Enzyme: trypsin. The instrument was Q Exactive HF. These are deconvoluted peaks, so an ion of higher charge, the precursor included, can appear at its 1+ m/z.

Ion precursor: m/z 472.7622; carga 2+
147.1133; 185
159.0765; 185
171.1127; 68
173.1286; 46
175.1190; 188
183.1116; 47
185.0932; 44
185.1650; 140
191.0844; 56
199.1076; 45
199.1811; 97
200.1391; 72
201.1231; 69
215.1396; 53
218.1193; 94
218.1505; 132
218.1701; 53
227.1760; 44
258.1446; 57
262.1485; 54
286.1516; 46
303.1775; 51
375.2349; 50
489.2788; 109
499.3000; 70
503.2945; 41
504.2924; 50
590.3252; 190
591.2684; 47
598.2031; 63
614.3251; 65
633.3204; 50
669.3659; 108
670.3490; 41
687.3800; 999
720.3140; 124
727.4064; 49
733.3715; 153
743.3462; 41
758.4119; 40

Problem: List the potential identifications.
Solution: SAVPTNLSR
Posterior probability: 0.99

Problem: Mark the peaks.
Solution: 159.0765: b2, 171.1127: int(AV), 173.1286: int(LS-CO), 175.1190: y1, 183.1116: int(LS-H2O), 199.1076: int(PT), 201.1231: int(LS), 258.1446: b3, 262.1485: y2, 375.2349: y3, 489.2788: y4, 590.3252: y5, 669.3659: y6-H2O, 670.3490: y6-NH3, 687.3800: y6

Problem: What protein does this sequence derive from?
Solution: Mitochondrial tRNA methylthiotransferase CDK5RAP1 (CDK5RAP1, Q96SZ6), residues 331 to 339.